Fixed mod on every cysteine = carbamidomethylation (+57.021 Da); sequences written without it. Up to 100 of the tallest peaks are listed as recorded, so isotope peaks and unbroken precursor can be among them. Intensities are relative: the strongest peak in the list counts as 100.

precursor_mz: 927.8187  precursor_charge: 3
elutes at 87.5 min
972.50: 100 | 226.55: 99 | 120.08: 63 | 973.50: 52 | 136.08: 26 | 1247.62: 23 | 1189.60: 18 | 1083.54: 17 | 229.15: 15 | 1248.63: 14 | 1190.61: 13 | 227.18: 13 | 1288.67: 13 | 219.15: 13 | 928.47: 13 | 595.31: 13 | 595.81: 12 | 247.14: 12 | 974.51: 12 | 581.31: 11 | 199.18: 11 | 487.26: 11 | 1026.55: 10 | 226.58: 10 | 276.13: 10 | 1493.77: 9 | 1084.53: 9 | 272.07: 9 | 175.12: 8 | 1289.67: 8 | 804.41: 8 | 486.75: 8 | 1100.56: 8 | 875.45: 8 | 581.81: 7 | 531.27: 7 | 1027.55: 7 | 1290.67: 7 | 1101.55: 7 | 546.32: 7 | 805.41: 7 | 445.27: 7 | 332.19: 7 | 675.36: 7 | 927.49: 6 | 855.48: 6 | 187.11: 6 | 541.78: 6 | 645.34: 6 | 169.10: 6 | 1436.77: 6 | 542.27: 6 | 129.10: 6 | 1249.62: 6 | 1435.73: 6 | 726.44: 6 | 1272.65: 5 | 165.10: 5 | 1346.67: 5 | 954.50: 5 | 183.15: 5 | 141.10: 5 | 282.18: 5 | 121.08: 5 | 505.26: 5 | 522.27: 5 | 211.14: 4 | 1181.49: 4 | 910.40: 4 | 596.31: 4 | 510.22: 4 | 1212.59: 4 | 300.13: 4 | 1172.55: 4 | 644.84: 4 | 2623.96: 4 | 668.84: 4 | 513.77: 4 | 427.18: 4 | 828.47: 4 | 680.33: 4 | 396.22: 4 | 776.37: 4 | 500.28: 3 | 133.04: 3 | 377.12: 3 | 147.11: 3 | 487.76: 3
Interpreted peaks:
  147.11 y1
  332.19 y4
  445.27 y5
  546.32 y6
  675.36 y7
  804.41 y8
  875.45 y9
  972.50 y10
  486.75 y10++
  1100.56 y11
  1247.62 y12
  1346.67 y13
  1493.77 y14
  227.18 b2
  726.44 b6
  855.48 b7
  1026.55 b9
  513.77 b9++
  1189.60 b10
  595.31 b10++
  1288.67 b11
  644.84 b11++
  1435.73 b12
  129.10 y1-H2O
  954.50 y10-H2O
  1083.54 y11-NH3
  541.78 y11-H2O++
  542.27 y11-NH3++
  505.26 b9-NH3++
  199.18 a2
  141.10 int PA-CO
  169.10 int PA
  219.15 int VF-CO
  247.14 int VF
  276.13 int FQ
  427.18 int PAEE
  522.27 int FVFQ
  120.08 immonium F
  136.08 immonium Y
  121.08 immonium F isotope
  595.81 b10++ isotope
  596.31 b10++ 2nd isotope
  645.34 b11++ isotope
  805.41 y8 isotope
  973.50 y10 isotope
  974.51 y10 2nd isotope
  1027.55 b9 isotope
  1190.61 b10 isotope
  1248.63 y12 isotope
  1249.62 y12 2nd isotope
  1289.67 b11 isotope
  1290.67 b11 2nd isotope
Call: ILEEKIEGNYVFVFQPAEETIGGAK
How sure: 99%
Mods: none
Chemical formula: C128H197N29O40
Share of listed intensity explained: 67%
Cleavages seen: 17 of 24
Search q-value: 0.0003
Protein match: Amidohydrolase (CBS1_01165, A0ABX5QUK1)
Residues: 105-129
Taxon: Fervidobacterium changbaicum

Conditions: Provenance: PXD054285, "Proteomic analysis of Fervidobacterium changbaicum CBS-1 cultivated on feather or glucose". Organism: Fervidobacterium changbaicum. The sample: strain: CBS-1; genome: CP026721. Digestion protease: trypsin. Spectrometer: Orbitrap Exploris 480.